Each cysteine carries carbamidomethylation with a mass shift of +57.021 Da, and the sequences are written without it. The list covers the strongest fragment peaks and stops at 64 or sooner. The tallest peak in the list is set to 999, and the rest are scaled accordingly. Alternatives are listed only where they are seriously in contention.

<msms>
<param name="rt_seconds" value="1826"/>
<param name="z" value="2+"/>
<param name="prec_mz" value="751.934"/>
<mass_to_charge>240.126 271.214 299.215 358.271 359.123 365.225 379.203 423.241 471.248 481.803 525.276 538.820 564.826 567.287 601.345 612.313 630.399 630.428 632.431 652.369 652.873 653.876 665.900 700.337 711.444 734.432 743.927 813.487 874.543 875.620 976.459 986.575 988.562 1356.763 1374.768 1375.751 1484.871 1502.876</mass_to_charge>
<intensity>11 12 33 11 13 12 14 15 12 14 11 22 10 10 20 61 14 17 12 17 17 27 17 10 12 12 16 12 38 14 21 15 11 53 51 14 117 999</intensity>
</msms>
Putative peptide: KAVENSPFLEKLK - highly likely, 90%
Chemical formula: C69H115N17O20
Calculated mass: 1501.8504 Da
Cleavages seen: 4 of 12
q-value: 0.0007
Observed mass: 1501.853 Da
Stretches of unproven order: V3-S6, P7-L12
Identified fragments:
* 271.214 = a(3)
* 652.369 = y(11)++
* 652.873 = y(11)++ iso1
* 874.543 = y(7)
* 1356.763 = b(12)
* 1374.768 = y(12)

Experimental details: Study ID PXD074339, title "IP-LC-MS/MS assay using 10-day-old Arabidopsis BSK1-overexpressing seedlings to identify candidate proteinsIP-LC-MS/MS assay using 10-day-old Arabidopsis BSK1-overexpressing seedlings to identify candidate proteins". This one is from Arabidopsis thaliana. Conditions of this sample: material: seedlings; time: 10 days; extract: anti-GFP immunoprecipitation. The protein sample was treated with trypsin for digestion. The peptide ions were fragmented by CID; the mass spectrometer was timsTOF Pro.